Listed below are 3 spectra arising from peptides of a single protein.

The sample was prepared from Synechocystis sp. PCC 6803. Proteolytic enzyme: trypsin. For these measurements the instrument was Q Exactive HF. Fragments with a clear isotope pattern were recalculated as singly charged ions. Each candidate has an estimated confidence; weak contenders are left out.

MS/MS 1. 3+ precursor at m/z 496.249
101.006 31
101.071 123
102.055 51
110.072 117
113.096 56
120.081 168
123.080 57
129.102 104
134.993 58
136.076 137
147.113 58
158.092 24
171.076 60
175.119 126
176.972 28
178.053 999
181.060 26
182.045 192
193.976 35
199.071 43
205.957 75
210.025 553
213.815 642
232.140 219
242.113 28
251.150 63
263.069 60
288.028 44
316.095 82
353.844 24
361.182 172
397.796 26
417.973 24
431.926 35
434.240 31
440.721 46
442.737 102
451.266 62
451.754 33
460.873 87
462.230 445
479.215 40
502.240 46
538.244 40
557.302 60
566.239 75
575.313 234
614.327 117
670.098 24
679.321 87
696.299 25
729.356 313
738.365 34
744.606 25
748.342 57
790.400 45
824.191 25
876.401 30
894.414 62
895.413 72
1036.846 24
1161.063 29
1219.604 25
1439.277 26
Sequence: EGM[Oxidation]IHISQLTEGR
Estimated probability: 99%
Explained peaks: 462.23: y4 | 575.31: y5 | 232.14: y2 | 361.18: y3 | 175.12: y1 | 101.07: imm(Q) | 110.07: imm(H) | 679.32: b6-H2O | 316.10: b3-H2O | 566.24: b5-H2O | 894.41: b8-H2O | 451.27: internal IHIS | 557.30: y5-H2O | 102.06: a1 | 790.40: y7 | 158.09: y1-NH3

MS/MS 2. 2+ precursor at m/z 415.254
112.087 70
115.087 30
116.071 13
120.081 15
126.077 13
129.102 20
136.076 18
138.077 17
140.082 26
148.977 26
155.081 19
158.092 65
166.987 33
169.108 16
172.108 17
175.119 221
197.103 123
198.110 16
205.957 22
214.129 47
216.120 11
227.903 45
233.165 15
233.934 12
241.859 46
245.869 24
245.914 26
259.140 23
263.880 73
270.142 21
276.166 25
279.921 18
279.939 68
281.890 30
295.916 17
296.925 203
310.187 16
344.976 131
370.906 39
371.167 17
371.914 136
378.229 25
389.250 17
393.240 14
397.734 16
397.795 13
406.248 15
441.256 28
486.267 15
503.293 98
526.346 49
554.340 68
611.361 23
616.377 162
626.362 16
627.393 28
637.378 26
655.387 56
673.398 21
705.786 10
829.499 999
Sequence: GRLNLTR
Estimated probability: 99%
Explained peaks: 829.50: p | 175.12: y1 | 616.38: y5 | 197.10: b2-NH3 | 503.29: y4 | 112.09: imm(R-NH3) | 554.34: b5 | 158.09: y1-NH3 | 655.39: b6 | 526.35: a5 | 214.13: b2 | 441.26: b4 | 627.39: a6 | 637.38: b6-H2O | 378.23: y6-NH3 2+ | 276.17: y2 | 259.14: y2-NH3 | 389.25: y3 | 310.19: b3-NH3 | 486.27: y4-NH3 | 406.25: p-H2O 2+

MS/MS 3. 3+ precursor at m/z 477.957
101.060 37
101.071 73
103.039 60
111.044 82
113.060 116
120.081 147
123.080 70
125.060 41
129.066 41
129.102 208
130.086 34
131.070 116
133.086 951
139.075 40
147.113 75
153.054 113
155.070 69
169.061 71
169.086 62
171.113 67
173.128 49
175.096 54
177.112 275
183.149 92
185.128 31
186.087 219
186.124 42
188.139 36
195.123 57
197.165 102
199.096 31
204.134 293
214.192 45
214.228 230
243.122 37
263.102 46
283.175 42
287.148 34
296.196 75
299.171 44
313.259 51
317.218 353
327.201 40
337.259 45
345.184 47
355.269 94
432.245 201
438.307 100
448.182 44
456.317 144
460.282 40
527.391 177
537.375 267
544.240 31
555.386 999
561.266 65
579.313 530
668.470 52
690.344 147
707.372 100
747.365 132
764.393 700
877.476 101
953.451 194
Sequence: KIITVLGQFDLGK
Estimated probability: 99%
Explained peaks: 555.39: b5 | 764.39: y7 | 579.31: y5 | 317.22: y3 | 204.13: y2 | 537.38: b5-H2O | 186.09: internal GQ | 129.10: y1-H2O | 432.25: y4 | 527.39: a5 | 690.34: y6-NH3 | 120.08: imm(F) | 456.32: b4 | 747.37: y7-NH3 | 877.48: y8 | 707.37: y6 | 438.31: b4-H2O | 355.27: b3 | 147.11: y1 | 101.07: imm(Q) | 171.11: internal LG | 668.47: b6 | 345.18: y6-H2O 2+ | 263.10: internal FD | 337.26: b3-H2O | 214.19: a2 | 299.17: internal LGQ | 448.18: internal GQFD | 186.12: y2-H2O | 130.09: y1-NH3

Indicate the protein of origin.
Polyribonucleotide nucleotidyltransferase (pnp, P72659).

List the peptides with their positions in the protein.
KIITVLGQFDLGK (251-263), EGMIHISQLTEGR (657-669), GRLNLTR (694-700).

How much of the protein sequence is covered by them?
33 of 718 residues (5%).